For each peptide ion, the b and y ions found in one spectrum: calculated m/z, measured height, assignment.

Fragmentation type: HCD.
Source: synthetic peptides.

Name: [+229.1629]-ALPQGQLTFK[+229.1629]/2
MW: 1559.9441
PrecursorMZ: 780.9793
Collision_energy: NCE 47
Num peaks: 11
301.207 100 b1
376.276 17 y1
414.291 27 b2
523.344 10 y2
624.392 8 y3
639.403 2 b4
696.424 2 b5
737.476 3 y4
824.483 2 b6
922.556 2 y6
1147.667 1 y8

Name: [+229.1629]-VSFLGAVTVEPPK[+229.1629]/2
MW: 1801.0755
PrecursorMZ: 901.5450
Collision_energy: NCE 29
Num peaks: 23
329.239 16 b1
376.276 29 y1
416.271 13 b2
473.328 15 y2
563.339 18 b3
570.381 100 y3
676.423 19 b4
699.424 13 y4
733.445 15 b5
798.492 5 y5
804.482 26 b6
899.540 12 y6
903.550 23 b7
998.608 6 y7
1004.598 15 b8
1069.646 2 y8
1103.666 8 b9
1126.667 8 y9
1232.709 35 b10
1239.751 3 y10
1329.762 1 b11
1386.819 1 y11
1473.851 3 y12

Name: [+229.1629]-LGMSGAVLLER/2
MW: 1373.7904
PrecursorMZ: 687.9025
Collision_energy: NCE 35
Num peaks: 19
175.119 100 y1
304.162 9 y2
343.254 50 b1
400.276 27 b2
417.246 5 y3
530.330 9 y4
531.316 15 b3
618.348 10 b4
675.370 17 b5
700.435 4 y6
746.407 56 b6
757.457 12 y7
844.489 18 y8
845.475 70 b7
958.559 38 b8
975.529 6 y9
1032.551 40 y10
1071.643 10 b9
1200.686 15 b10

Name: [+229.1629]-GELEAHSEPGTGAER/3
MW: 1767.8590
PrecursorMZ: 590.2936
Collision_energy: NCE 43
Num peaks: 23
175.119 39 y1
287.192 3 b1
304.162 2 y2
344.175 2 y7(2+)
375.199 2 y3
416.234 28 b2
432.220 8 y4
433.732 16 b6(2+)
477.248 14 b7(2+)
520.741 2 y10(2+)
529.318 29 b3
533.268 9 y5
541.769 2 b8(2+)
590.289 17 y6
658.361 100 b4
669.330 5 b11(2+)
687.342 87 y7
697.841 1 b12(2+)
729.398 78 b5
816.385 6 y8
866.457 2 b6
903.417 20 y9
1040.476 2 y10

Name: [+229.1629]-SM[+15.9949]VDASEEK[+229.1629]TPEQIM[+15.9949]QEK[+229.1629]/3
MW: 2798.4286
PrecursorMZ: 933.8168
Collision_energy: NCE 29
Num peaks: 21
317.202 29 b1
376.276 100 y1
464.238 14 b2
505.318 29 y2
633.377 29 y3
678.333 57 b4
726.376 43 b9(2+)
749.370 14 b5
776.900 71 b10(2+)
780.412 29 y4
853.482 14 y10(2+)
889.948 29 b12(2+)
918.003 14 y11(2+)
953.977 43 b13(2+)
1010.519 29 b14(2+)
1021.555 14 y6
1061.559 57 y14(2+)
1094.487 14 b8
1119.072 14 y15(2+)
1212.587 14 b17(2+)
1247.650 71 y8

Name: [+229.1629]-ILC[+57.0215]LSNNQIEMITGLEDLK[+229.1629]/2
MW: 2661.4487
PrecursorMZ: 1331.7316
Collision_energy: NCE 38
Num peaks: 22
343.254 54 b1
376.276 53 y1
456.338 43 b2
489.360 100 y2
604.387 25 y3
616.369 60 b3
729.453 30 b4
733.429 21 y4
816.485 21 b5
846.513 8 y5
903.535 28 y6
930.528 18 b6
1004.583 35 y7
1044.571 14 b7
1117.667 13 y8
1172.630 23 b8
1248.707 11 y9
1285.714 10 b9
1377.750 13 y10
1414.756 12 b10
1490.834 5 y11
1545.797 4 b11